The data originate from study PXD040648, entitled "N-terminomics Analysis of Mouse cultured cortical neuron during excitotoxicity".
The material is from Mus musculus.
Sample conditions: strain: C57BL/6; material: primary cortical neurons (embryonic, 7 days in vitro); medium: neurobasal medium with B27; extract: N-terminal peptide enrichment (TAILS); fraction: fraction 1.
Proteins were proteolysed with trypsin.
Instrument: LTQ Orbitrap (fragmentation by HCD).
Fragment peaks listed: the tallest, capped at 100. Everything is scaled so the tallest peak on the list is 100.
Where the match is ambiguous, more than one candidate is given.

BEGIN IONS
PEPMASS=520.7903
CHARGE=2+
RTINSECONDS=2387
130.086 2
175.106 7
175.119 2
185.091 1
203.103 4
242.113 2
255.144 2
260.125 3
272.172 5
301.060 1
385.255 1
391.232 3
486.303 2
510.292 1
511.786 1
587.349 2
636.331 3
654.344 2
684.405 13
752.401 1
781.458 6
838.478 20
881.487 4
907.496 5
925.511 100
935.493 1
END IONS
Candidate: [+28.0313]-SSGPPTTIPR (90%)
Calculated monoisotopic mass: 1039.5662 Da; Precursor error: -0.2 ppm; Explained intensity: 93%; Source protein: 2-oxoglutarate dehydrogenase-like, mitochondrial (Ogdhl, E9Q7L0); Order taken from the database: none
Fragment assignments: 175.119 [y1] | 272.172 [y2] | 385.255 [y3] | 486.303 [y4] | 587.349 [y5] | 684.405 [y6] | 781.458 [y7] | 391.232 [y7^2+] | 838.478 [y8] | 925.511 [y9] | 203.103 [b2] | 260.125 [b3] | 255.144 [y2-17] | 907.496 [y9-18] | 185.091 [b2-18] | 242.113 [b3-18] | 175.106 [a2] | 511.786 [precursor-18^2+] | 510.292 [int(PPTTI)]